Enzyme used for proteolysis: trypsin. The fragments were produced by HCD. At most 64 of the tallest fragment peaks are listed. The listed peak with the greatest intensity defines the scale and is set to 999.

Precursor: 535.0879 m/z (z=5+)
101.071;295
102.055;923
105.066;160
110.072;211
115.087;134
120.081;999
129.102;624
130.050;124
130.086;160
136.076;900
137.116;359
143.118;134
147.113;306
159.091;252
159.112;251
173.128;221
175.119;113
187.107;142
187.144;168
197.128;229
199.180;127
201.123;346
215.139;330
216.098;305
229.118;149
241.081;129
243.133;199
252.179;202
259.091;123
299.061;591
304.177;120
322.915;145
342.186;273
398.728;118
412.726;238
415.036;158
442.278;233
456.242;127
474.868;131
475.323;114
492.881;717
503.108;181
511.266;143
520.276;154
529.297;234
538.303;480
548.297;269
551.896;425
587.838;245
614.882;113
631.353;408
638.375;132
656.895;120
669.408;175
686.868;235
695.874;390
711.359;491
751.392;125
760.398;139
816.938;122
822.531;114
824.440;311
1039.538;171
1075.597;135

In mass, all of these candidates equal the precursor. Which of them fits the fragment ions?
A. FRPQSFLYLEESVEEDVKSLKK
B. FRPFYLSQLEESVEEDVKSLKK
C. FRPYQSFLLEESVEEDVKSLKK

Result: B, FRPFYLSQLEESVEEDVKSLKK. The matched b and y ions number 14 for A, 18 for B and 13 for C.

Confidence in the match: firm
Marked peaks: imm. F 120.081, imm. E 102.055, imm. Y 136.076, y1-H2O 129.102, b5 711.359, y9^2 538.303, y11^2 631.353, y12^2 695.874, internal LS 201.123, internal LE-CO 215.139, b6 824.440, y1 147.113, internal SQ 216.098, imm. Q 101.071, b4 548.297, y4^3 159.112, y10^2 587.838, b6^2 412.726, y12-H2O^2 686.868, y9-H2O^2 529.297, internal LS-CO 173.128, internal LE 243.133, b8 1039.538, y1-NH3 130.086, b8^2 520.276, internal VE 229.118, b8-H2O^2 511.266, internal SV 187.107, y13^2 760.398, y9 1075.597, internal EE-H2O 241.081, b7^2 456.242, y13-H2O^2 751.392, internal EE 259.091, y14^2 816.938, b2 304.177, y4 475.323